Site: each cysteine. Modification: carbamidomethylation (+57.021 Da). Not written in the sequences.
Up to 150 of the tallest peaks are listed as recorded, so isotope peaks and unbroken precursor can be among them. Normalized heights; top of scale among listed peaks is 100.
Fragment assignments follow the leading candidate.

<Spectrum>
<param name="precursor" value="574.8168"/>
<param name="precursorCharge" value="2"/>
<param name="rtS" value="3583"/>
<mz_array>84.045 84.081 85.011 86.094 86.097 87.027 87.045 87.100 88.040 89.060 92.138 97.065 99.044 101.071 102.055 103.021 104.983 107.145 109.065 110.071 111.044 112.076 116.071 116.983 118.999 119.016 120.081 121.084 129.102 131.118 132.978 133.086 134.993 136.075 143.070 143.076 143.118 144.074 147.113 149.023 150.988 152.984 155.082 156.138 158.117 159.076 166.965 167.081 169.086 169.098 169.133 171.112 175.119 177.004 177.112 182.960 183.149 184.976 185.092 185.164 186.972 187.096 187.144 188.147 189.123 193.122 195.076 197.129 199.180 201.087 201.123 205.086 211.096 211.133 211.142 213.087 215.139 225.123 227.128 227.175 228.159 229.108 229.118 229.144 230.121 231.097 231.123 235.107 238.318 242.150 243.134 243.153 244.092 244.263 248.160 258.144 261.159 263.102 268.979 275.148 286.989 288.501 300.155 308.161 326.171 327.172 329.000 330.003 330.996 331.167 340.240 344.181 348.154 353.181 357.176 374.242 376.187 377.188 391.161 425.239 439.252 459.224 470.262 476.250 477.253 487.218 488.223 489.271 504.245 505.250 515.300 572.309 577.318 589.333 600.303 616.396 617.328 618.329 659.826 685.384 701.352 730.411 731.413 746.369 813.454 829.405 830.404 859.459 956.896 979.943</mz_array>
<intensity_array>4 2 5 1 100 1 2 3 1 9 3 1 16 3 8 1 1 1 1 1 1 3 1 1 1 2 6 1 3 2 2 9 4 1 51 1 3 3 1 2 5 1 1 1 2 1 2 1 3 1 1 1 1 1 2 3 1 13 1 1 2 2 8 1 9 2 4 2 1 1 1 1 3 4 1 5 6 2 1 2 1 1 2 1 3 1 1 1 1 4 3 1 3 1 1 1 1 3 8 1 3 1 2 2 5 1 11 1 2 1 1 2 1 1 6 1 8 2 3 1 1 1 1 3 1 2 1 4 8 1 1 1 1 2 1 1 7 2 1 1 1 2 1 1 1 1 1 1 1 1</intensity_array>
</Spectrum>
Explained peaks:
86.10 imm(L/I)
189.12 y2
102.06 imm(E)
504.25 b4
376.19 DFI internal
617.33 b5
357.18 b3
120.08 imm(F)
326.17 LET-H2O internal
489.27 DFIL internal
242.15 b2
84.05 imm(E-H2O)
391.16 QDF internal
101.07 imm(Q)
476.25 a4
87.10 imm(L/I) 13C
487.22 b4-NH3
618.33 b5 13C
377.19 DFI internal 13C
730.41 b6
589.33 a5
344.18 LET internal
225.12 b2-NH3
505.25 b4 13C
600.30 b5-NH3
171.11 y2-H2O
488.22 b4-NH3 13C
731.41 b6 13C
859.46 b7
374.24 FIL internal
121.08 imm(F) 13C
243.15 b2 13C
477.25 a4 13C
327.17 LET-H2O internal 13C
88.04 imm(D)
Peptide matches:
#1 IQDFILETIG | high
Modified residues: none | Calculated mass: 1147.6125 Da | Precursor mass error: +5.7 ppm | Explained intensity: 42% | Protein: Glutamate 5-kinase (proB, C7G7F4) | Species: Roseburia intestinalis | Precursor neutral mass: 1147.619 Da | Order not fixed by the main ion series: I1-Q2, I9-G10

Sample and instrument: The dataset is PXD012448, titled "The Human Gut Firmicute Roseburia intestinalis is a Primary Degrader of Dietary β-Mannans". Derived from Roseburia intestinalis L1-82. Mid-exponential cultures; bead-beating lysis, TCA precipitation, SDS-PAGE cut into five slices, in-gel tryptic digestion, C18 ZipTip desalting; nanoLC-MS/MS on Q Exactive; MaxQuant label-free quantification. The protein sample was treated with trypsin for digestion. The measurements used Q Exactive as the mass spectrometer and HCD for fragmentation.